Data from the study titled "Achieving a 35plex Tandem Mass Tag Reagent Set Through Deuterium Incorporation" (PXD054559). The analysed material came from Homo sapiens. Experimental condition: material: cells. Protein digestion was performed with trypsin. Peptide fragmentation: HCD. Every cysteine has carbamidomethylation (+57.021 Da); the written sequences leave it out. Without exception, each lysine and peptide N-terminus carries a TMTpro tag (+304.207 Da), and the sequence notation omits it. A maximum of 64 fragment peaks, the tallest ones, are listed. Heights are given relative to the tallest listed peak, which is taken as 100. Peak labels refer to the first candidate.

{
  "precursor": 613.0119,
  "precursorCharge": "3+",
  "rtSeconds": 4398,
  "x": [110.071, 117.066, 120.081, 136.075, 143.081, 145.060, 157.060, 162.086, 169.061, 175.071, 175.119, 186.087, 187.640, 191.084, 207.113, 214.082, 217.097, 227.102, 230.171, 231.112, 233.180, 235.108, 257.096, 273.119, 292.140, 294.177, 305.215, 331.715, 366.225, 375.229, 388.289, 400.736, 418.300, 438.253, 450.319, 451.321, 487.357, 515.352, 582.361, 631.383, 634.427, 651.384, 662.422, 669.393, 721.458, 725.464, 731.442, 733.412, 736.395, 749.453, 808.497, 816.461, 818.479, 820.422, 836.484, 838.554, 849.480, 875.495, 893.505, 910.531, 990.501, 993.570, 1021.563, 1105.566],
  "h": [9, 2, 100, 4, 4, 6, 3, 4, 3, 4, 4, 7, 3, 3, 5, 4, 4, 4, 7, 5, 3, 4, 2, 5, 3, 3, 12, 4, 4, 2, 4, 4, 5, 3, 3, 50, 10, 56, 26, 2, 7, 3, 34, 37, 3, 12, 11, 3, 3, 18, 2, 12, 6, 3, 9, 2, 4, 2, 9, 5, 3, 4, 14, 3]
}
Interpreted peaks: 451.321 (y1), 582.361 (y2), 669.393 (y3), 816.461 (y4), 515.352 (b2), 662.422 (b3), 749.453 (b4), 836.484 (b5), 893.505 (b6), 1021.563 (b7), 651.384 (y3-H2O), 731.442 (b4-H2O), 818.479 (b5-H2O), 875.495 (b6-H2O), 487.357 (a2), 634.427 (a3), 721.458 (a4), 993.570 (a7), 117.066 (internal SG-CO), 145.060 (internal SG), 157.060 (internal SS-H2O), 175.071 (internal SS), 186.087 (internal GQ), 207.113 (internal FS-CO), 217.097 (internal FS-H2O), 235.108 (internal FS), 273.119 (internal SGQ), 120.081 (imm(F)), 305.215 (cleaved tag)
Peptide call: PLFSSGQFSMK, secure
Modified residues: only the fixed ones
Formula: C72[13C]14H135N15[15N]4O22S
Mass error: +2.1 ppm
Cleavages seen: 9 of 10
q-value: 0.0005
Order not shown by the fragments: P1-L2